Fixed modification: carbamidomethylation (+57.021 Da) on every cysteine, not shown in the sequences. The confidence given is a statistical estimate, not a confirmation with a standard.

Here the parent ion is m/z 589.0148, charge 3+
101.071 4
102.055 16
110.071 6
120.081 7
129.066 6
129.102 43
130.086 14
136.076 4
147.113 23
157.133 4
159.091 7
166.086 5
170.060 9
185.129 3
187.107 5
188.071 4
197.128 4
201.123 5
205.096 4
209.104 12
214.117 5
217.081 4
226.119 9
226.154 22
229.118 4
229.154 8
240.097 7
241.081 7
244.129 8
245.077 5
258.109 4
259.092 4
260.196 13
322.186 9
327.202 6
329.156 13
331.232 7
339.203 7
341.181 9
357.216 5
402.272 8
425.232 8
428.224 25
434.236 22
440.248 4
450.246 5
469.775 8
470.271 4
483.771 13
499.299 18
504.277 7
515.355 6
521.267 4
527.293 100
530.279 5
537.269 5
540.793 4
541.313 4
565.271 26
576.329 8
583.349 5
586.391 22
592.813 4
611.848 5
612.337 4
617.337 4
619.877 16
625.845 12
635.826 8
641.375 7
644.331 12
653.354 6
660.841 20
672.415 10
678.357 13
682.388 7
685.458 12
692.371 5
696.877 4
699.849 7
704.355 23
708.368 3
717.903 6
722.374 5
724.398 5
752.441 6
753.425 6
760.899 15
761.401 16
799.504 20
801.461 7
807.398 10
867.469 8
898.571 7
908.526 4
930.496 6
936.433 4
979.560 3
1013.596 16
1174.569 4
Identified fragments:
m/z 147.113: y1
m/z 260.196: y2
m/z 331.232: y3
m/z 402.272: y4
m/z 515.355: y5
m/z 586.391: y6
m/z 685.458: y7
m/z 799.504: y8
m/z 898.571: y9
m/z 1013.596: y10
m/z 619.877: y12++
m/z 329.156: b3
m/z 428.224: b4
m/z 527.293: b5
m/z 752.441: b7
m/z 867.469: b8
m/z 434.236: b8++
m/z 483.771: b9++
m/z 540.793: b10++
m/z 625.845: b12++
m/z 682.388: b13++
m/z 717.903: b14++
m/z 753.425: b15++
m/z 129.102: y1-H2O
m/z 130.086: y1-NH3
m/z 425.232: b8-H2O++
m/z 617.337: b12-NH3++
m/z 499.299: a5
m/z 157.133: int(AI-CO)
m/z 185.129: int(AI)
m/z 197.128: int(VP)
m/z 214.117: int(VN)
m/z 226.154: int(PK)
m/z 244.129: int(KD)
m/z 327.202: int(AIAA)
m/z 341.181: int(PKD)
m/z 440.248: int(VPKD)
Ranked matches:
#1 RGDVVPKDVNVAIAAIK	99%
PTMs: none; Precursor error: -1.8 ppm; Matched intensity: 53%; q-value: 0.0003; Protein match: Tubulin alpha-8 chain (TUBA8, Q9NY65); Protein's organism: Homo sapiens; Precursor neutral mass: 1764.023 Da; Specificity: one end was not made by the enzyme; Order not shown by the fragments: R1-D3, P6-K7

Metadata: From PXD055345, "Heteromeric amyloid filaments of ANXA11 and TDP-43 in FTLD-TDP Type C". The material is from Homo sapiens. Conditions of this sample: material: prefrontal cortex, sarkosyl-insoluble filament extract; clinical group: FTLD-TDP type C; extract: sarkosyl-insoluble, chymotrypsin digest; fraction: 1. Protease: chymotrypsin. Instrument = Q Exactive Plus; fragmentation = HCD.